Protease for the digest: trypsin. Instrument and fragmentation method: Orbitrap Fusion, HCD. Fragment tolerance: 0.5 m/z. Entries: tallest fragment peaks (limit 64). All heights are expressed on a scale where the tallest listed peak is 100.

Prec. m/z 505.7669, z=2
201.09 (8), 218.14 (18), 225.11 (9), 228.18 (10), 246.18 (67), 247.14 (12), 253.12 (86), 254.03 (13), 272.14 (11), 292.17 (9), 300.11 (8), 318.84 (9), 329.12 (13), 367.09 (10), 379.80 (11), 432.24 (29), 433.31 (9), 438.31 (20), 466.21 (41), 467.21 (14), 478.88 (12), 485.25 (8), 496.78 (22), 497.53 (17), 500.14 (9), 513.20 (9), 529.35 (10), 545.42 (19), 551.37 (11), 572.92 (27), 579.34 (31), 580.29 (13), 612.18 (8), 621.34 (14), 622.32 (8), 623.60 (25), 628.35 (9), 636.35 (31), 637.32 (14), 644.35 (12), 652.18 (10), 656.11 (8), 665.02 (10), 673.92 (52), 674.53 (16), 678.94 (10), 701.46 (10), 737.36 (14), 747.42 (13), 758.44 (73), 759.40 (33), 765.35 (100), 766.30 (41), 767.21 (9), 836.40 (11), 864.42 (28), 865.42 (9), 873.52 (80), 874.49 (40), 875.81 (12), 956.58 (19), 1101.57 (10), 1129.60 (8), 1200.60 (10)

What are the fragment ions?
246.18 [y2 +VK] | 432.24 [y4 +GE] | 545.42 [y5 +I] | 644.35 [y6 +V] | 701.46 [y7 +G] | 758.44 [y8 +G] | 379.80 [y8²⁺] | 873.52 [y9 +D] | 253.12 [b2 +HD] | 367.09 [b4 +GG] | 466.21 [b5 +V] | 579.34 [b6 +I] | 636.35 [b7 +G] | 318.84 [b7²⁺] | 765.35 [b8 +E] | 864.42 [b9 +V] | 228.18 [y2-H2O] | 292.17 [b3-H2O] | 747.42 [b8-H2O] | 225.11 [a2] | 737.36 [a8] | 836.40 [a9] | 496.78 [precursor-H2O²⁺] | 433.31 [y4 isotope] | 467.21 [b5 isotope] | 580.29 [b6 isotope] | 637.32 [b7 isotope] | 759.40 [y8 isotope] | 766.30 [b8 isotope] | 865.42 [b9 isotope] | 874.49 [y9 isotope]

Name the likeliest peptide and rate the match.
HDGGVIGEVK
P(correct): 0.99

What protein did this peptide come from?
Type IV inositol polyphosphate 5-phosphatase 3 (IP5P3, Q8H0Z6), residues 263 to 272 (not unique: other genes encoding it, 3).

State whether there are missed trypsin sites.
Count: 0.

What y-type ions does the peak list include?
y2, y4, y5, y6, y7, y8 and y9.

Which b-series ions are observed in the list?
b2, b4, b5, b6, b7, b8 and b9.